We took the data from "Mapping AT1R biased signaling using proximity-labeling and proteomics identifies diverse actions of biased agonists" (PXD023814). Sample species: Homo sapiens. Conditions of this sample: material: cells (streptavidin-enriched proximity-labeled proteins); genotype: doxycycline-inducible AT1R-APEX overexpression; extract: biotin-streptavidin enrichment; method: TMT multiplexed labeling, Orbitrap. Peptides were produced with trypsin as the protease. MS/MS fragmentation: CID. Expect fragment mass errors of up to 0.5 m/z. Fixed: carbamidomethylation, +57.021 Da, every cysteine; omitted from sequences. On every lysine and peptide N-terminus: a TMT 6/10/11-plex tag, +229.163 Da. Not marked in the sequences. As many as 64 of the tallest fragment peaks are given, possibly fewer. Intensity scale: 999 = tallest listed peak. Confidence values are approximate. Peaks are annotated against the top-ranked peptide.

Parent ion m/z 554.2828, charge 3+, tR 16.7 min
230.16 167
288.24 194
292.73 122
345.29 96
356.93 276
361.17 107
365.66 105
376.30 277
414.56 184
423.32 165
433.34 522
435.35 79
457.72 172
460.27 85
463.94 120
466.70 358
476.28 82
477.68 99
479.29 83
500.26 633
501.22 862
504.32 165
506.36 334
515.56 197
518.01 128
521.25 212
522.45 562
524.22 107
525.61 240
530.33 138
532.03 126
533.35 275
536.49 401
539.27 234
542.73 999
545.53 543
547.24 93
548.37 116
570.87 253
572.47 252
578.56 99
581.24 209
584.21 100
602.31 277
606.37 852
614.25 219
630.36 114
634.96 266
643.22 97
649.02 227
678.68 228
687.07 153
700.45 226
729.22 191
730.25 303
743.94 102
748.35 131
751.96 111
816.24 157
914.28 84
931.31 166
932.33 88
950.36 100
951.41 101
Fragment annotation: y2 (288.24), y4 (500.26), y5 (614.25), y6 (729.22), y7 (816.24), y8 (931.31), y9++ (530.33), b3 (501.22), b4 (602.31), b5 (730.25), b6++ (423.32), b8++ (524.22), b12++ (743.94), y6++ or b5++ (365.66), b7++ or y8++ (466.70), b9++ or y10++ (581.24), precursor-H2O+++ (548.37)
Call: SLATQDSDNPDLR (99%)
Modifications: only the fixed ones; Mass error: -0.1 ppm; Intensity explained: 29%; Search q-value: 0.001; Peptide ends: one end was not made by the enzyme; Stretches of unproven order: S1-A3, P10-D11